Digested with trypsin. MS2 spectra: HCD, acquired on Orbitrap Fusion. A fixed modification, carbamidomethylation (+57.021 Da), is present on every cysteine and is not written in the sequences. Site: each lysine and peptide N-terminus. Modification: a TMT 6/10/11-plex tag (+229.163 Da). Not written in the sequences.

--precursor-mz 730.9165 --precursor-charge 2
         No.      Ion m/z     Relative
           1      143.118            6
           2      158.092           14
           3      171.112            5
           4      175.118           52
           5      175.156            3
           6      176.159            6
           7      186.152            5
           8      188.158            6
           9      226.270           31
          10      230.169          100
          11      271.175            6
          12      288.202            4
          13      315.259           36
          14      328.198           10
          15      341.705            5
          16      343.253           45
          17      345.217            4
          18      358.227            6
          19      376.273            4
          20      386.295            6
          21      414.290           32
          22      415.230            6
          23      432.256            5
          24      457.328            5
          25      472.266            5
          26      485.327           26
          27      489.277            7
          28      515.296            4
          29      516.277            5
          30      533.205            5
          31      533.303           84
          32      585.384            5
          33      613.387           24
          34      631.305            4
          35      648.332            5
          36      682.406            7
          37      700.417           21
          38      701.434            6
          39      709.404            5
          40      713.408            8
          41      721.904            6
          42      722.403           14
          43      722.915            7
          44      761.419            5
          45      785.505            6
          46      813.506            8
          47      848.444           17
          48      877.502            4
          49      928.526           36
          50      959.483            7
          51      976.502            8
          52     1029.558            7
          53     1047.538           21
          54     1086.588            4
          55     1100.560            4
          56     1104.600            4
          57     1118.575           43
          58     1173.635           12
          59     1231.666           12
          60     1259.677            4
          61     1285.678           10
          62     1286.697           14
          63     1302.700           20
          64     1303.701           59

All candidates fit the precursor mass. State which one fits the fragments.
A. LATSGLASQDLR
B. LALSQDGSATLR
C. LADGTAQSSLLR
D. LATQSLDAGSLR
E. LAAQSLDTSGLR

E

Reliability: 99%
Fragment annotation:
143.118  internal GL-CO
158.092  y1-NH3
171.112  internal GL
175.118  y1
230.169  tag ion
271.175  y2-NH3
288.202  y2
315.259  a1
328.198  y3-NH3
343.253  b1
386.295  a2
414.290  b2
415.230  y4-NH3
432.256  y4
457.328  a3
485.327  b3
515.296  y5-H2O
516.277  y5-NH3
533.303  y5
613.387  b4
631.305  y6-NH3
648.332  y6
682.406  b5-H2O
700.417  b5
721.904  prec-H2O 2+
722.403  prec-NH3 2+
761.419  y7
785.505  a6
813.506  b6
848.444  y8
928.526  b7
959.483  y9-NH3
976.502  y9
1047.538  y10
1100.560  y11-H2O
1118.575  y11
1173.635  b10